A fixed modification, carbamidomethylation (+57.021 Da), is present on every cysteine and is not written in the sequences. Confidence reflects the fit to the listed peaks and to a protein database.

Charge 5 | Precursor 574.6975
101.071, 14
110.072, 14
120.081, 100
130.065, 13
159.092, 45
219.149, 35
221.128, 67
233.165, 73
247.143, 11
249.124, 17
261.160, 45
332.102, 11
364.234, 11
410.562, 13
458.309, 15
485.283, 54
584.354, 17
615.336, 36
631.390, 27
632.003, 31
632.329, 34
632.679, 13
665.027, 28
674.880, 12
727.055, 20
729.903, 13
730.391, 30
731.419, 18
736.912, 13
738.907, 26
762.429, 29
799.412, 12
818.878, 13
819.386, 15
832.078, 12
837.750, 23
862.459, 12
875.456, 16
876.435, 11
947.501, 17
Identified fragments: 862.459: y14^2, 947.501: y16^2 +GI, 632.003: y16^3, 665.027: y17^3 +V, 727.055: y18^3 +W, 799.412: y20^3 +GC, 261.160: b2 +IF, 364.234: y6-NH3^2, 615.336: y10-NH3^2, 233.165: a2, 219.149: FV-CO internal, 247.143: FV internal, 332.102: NGC internal, 110.072: imm H, 120.081: imm F, 159.092: imm W
First choice: IFVNGCWVGIHKDPEQ[Deamidated]LMNTLRKL
Posterior probability: 40%
Other candidates: IFVNGCWVGIHKDPEQLMN[Deamidated]TLRKL, probability 40%; IFVN[Deamidated]GCWVGIHKDPEQLMNTLRKL, probability 5%
Positional isomers that this scan does not fully resolve.
Protein match: DNA-directed RNA polymerase II subunit RPB2 (POLR2B, P30876)
Residues: 567-590
Protein's organism: Homo sapiens
Neutral mass: 2868.451 Da

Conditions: Species: Homo sapiens. Recorded for this sample: strain: Jurkat; extract: K-GG peptide immunoprecipitation; method: SILAC triple labelling (light/medium/heavy), basic reversed-phase fractionation; fraction: basic reversed-phase fraction 7. The technique used to fragment the peptides was HCD.